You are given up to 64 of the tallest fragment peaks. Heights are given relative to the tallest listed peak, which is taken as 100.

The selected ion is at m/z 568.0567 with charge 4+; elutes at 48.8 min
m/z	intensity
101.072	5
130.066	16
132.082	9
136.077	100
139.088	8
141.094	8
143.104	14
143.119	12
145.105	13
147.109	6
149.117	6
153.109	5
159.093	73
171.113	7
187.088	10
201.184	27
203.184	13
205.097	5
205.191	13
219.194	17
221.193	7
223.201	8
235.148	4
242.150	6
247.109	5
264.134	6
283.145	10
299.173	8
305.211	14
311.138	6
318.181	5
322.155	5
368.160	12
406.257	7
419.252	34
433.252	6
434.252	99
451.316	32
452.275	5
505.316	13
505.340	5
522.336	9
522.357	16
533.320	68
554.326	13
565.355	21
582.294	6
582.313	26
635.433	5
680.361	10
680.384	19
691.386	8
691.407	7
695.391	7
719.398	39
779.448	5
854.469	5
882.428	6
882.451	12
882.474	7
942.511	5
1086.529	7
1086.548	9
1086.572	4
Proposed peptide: (+304.21)-EVWYFGLQYVDNK(+304.21)
Assignment confidence: very high
Modified residues: an iTRAQ 8-plex tag on the N-terminus and an iTRAQ 8-plex tag on K13
Chemical formula: C94[13C]14H157N23[15N]2O28
Mass error: -2.8 ppm
Bonds covered: 10 of 12
Neutral mass: 2268.198 Da
Order not fixed by the main ion series: F5-G6, L7-Q8
Assignments: {"136.077": "immonium Y", "434.252": "b1", "159.093": "immonium W", "533.320": "b2", "719.398": "b3", "451.316": "y1", "565.355": "y2", "680.384": "y3", "305.211": "cleaved tag", "368.160": "int(YFG)", "143.119": "int(GL-28)", "882.451": "b4", "1086.548": "b6", "171.113": "int(GL)", "691.407": "a3", "406.257": "a1", "311.138": "int(YF)", "242.150": "int(LQ)", "779.448": "y4", "942.511": "y5", "205.097": "int(FG)", "854.469": "a4", "318.181": "int(FGL)"}

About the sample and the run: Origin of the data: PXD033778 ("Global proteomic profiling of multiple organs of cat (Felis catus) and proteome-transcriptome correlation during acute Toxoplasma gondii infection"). The sample was prepared from Felis catus. Sample conditions: time: 7 days post-infection. Proteolysis was carried out with trypsin. For these measurements the instrument was TripleTOF 5600.